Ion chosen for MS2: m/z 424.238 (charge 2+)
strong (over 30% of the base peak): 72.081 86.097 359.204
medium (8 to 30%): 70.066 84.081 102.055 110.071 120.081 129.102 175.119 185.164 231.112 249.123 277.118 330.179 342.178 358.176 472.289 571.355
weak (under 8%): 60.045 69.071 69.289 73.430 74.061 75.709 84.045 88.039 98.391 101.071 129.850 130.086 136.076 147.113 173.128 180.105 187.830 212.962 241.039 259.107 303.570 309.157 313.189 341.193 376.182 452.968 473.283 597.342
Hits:
#1 EFVIPSR	95%
Calculated monoisotopic mass: 846.4600 Da
Explained intensity: 75%
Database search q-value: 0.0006
Protein: Aspartate--tRNA ligase, mitochondrial (DARS2, A6QPU5)
Protein positions: 222-228
Neutral mass: 846.461 Da
Order not fixed by the main ion series: E1-F2, P5-S6
Fragment assignments: 60.045 -> imm. S, 70.066 -> imm. P, 72.081 -> imm. V, 84.045 -> imm. E-H2O, 86.097 -> imm. L/I, 102.055 -> a1, 120.081 -> imm. F, 175.119 -> y1, 249.123 -> a2, 259.107 -> b2-H2O, 277.118 -> b2, 341.193 -> y3-H2O, 342.178 -> y3-NH3, 358.176 -> b3-H2O, 359.204 -> y3, 376.182 -> b3, 472.289 -> y4, 571.355 -> y5

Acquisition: Source organism: Bos taurus. The sample: strain: German Holstein; material: kidney cortex and medulla; medium: total mixed ration, 15% crude protein. The proteins underwent trypsin digestion. For these measurements the instrument was Q Exactive HF.